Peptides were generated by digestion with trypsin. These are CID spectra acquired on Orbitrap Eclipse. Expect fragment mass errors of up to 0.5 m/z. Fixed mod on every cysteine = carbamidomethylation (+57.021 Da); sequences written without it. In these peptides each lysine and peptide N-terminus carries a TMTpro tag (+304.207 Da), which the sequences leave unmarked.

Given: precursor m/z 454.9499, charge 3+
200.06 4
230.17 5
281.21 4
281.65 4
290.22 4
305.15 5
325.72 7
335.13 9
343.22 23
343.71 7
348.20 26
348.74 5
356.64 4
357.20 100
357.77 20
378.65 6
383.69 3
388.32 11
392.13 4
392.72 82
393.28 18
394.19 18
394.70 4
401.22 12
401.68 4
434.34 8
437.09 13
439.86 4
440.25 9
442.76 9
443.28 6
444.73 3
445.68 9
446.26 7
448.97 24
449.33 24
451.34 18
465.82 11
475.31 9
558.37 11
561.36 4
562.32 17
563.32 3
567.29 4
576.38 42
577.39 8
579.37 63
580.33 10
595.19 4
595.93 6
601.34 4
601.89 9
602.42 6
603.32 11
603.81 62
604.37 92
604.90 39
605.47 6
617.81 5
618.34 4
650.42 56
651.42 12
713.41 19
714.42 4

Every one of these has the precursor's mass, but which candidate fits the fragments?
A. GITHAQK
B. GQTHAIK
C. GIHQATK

A fits best. Matching the b and y ions to the spectrum gives 12 for A, 2 for B and 3 for C.

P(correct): 99%
Ion assignments:
m/z 451.34: y1
m/z 579.37: y2
m/z 650.42: y3
m/z 394.19: y4++
m/z 444.73: y5++
m/z 475.31: b2
m/z 576.38: b3
m/z 713.41: b4
m/z 357.20: b4++
m/z 392.72: b5++
m/z 434.34: y1-NH3
m/z 561.36: y2-H2O
m/z 562.32: y2-NH3
m/z 558.37: b3-H2O
m/z 348.20: b4-H2O++
m/z 448.97: prec-H2O+++
m/z 563.32: y2-NH3 isotope
m/z 577.39: b3 isotope
m/z 580.33: y2 isotope
m/z 651.42: y3 isotope
m/z 714.42: b4 isotope